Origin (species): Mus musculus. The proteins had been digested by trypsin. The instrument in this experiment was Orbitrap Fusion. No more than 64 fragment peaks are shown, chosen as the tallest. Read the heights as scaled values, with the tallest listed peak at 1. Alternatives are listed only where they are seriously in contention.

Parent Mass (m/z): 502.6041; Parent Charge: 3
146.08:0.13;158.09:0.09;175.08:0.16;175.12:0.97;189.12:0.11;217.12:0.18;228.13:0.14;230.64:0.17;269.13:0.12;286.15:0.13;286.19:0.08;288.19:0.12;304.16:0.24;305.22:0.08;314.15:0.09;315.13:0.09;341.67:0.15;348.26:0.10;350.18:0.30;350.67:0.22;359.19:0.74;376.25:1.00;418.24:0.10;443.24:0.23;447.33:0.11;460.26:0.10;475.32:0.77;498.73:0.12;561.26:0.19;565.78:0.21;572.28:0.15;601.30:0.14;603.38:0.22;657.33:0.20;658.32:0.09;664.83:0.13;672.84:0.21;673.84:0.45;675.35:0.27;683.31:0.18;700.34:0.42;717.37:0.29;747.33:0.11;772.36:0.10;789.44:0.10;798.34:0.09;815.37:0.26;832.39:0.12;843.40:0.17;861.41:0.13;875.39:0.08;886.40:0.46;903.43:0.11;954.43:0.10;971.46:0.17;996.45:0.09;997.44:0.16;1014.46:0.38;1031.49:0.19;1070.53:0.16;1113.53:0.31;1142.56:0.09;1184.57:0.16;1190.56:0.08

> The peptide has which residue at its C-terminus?
Arginine, i.e. R.

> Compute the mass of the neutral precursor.
A neutral mass of 1504.790 Da follows from (m/z − 1.00728) × 3.

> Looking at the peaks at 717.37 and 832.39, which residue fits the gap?
Gap 115.02: aspartate (D), residue mass 115.03.

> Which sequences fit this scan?
[TMTpro]-AVQADQERER
Match confidence: secure
Lower-ranked matches: -

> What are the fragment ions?
158.09 = y1-NH3+, 175.12 = y1+, 228.13 = VQ internal, 230.64 = y3++, 286.15 = y2-H2O+, 304.16 = y2+, 305.22 = cleaved tag, 315.13 = QAD internal, 348.26 = a1+, 350.18 = y5-H2O++, 350.67 = y5-NH3++, 359.19 = y5++, 376.25 = b1+, 443.24 = y3-NH3+, 447.33 = a2+, 460.26 = y3+, 475.32 = b2+, 565.78 = y9++, 572.28 = y4-NH3+, 603.38 = b3+, 700.34 = y5-NH3+, 717.37 = y5+, 789.44 = b5+, 815.37 = y6-NH3+, 832.39 = y6+, 886.40 = y7-NH3+, 903.43 = y7+, 1014.46 = y8-NH3+, 1031.49 = y8+, 1113.53 = y9-NH3+

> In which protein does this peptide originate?
Leucine-rich repeat-containing protein 59 (Lrrc59, Q922Q8), residues 150 to 159.

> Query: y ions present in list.
y1, y2, y3, y5, y6, y7, y8 and y9.

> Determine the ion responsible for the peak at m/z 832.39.
mz=832.39; ion=y6+; description=the last 6 residues (DQERER), charge 1+